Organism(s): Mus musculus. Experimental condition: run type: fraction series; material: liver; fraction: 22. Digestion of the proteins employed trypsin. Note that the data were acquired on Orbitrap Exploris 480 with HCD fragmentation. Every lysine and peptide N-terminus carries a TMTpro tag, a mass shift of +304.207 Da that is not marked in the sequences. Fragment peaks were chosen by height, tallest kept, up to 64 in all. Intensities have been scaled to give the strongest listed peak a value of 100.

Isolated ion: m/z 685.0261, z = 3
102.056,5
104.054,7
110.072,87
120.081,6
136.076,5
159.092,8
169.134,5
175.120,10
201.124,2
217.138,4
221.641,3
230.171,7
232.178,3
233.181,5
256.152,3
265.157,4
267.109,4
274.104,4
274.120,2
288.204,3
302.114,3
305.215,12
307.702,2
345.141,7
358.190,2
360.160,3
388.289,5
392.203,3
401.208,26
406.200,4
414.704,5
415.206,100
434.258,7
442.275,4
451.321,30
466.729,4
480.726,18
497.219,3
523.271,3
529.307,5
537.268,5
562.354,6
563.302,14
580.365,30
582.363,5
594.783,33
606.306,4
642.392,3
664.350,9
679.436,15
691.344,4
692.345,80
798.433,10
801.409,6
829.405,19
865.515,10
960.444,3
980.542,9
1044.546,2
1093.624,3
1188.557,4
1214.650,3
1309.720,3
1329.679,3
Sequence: EEEHMIDWVEK
Confidence: 99%
Molecular formula: C79[13C]14H143N17[15N]4O28S; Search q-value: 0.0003; Protein: ATP synthase peripheral stalk subunit b, mitochondrial (Atp5pb, Q9CQQ7); Residues: 211-221; Organism: Mus musculus; Neutral mass: 2052.056 Da; Residues whose order the peaks leave open: none
Peak identities:
- 102.06: immonium E
- 104.05: immonium M
- 110.07: immonium H
- 159.09: immonium W
- 267.11: internal EH
- 274.12: internal DW-CO
- 302.11: internal DW
- 305.22: whole tag
- 360.16: internal MID
- 406.20: b4-H2O^2
- 415.21: b4^2
- 434.26: b1
- 451.32: y1
- 480.73: b5^2
- 497.22: internal HMID
- 537.27: b6^2
- 562.35: y2-H2O
- 563.30: b2
- 580.37: y2
- 594.78: b7^2
- 664.35: a3
- 679.44: y3
- 692.35: b3
- 801.41: y10-H2O^2
- 829.41: b4
- 865.52: y4
- 960.44: b5
- 980.54: y5
- 1093.62: y6
- 1188.56: b7